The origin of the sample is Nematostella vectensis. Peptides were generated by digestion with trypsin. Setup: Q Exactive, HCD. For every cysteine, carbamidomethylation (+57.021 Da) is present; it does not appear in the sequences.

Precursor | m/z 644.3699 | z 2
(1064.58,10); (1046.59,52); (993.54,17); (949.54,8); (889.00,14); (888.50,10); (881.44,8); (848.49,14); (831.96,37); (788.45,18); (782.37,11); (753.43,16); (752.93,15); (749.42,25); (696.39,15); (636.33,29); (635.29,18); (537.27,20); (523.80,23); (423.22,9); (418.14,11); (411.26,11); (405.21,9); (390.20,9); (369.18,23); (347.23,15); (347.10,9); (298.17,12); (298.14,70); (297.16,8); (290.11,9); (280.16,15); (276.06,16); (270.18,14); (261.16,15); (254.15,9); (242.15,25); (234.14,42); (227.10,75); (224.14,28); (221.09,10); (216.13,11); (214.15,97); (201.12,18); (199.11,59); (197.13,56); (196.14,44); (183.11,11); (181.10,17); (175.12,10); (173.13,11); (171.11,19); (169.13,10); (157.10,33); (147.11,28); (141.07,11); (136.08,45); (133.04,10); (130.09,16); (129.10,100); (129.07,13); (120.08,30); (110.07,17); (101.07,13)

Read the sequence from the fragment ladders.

The 2+ precursor at m/z 644.3699 corresponds to a neutral mass of 1286.725 Da.

The y series goes from the C-terminus, and its starting value is water plus a proton (19.018):
y1 147.11: +128.09 = K
y? 261.16: +114.05 = a gap consistent with N, or G + G
y? 390.20: +129.04 = E
y? 537.27: +147.07 = F
y? 636.33: +99.06 = V
y? 749.42: +113.09 = L/I
y? 848.49: +99.07 = V
y? 949.54: +101.05 = T
y? 1046.59: +97.05 = P
Difference between MH+ and the last y ion: 241.14 = a gap that fits L/I + Q (order open)

Partial sequence: [241.14 Da]PTVLVFE[114.05 Da]K. L = Leu or Ile.

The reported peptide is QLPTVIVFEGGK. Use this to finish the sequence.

241.14 Da is QL, whose residues add up to 241.143.
114.05 Da is GG, whose residues add up to 114.043.
The whole peptide comes to 1286.723 Da, against 1286.725 measured.

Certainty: firm, 99%
Marked peaks:
| m/z | ion |
|---|---|
| 147.11 | y1 |
| 261.16 | y3 |
| 390.20 | y4 |
| 537.27 | y5 |
| 636.33 | y6 |
| 749.42 | y7 |
| 848.49 | y8 |
| 949.54 | y9 |
| 1046.59 | y10 |
| 523.80 | y10++ |
| 242.15 | b2 |
| 129.10 | y1-H2O |
| 130.09 | y1-NH3 |
| 224.14 | b2-H2O |
| 423.22 | b4-NH3 |
| 101.07 | a1 |
| 214.15 | a2 |
| 280.16 | internal PTV-H2O |
| 298.17 | internal PTV |
| 411.26 | internal LPTV |
| 120.08 | immonium F |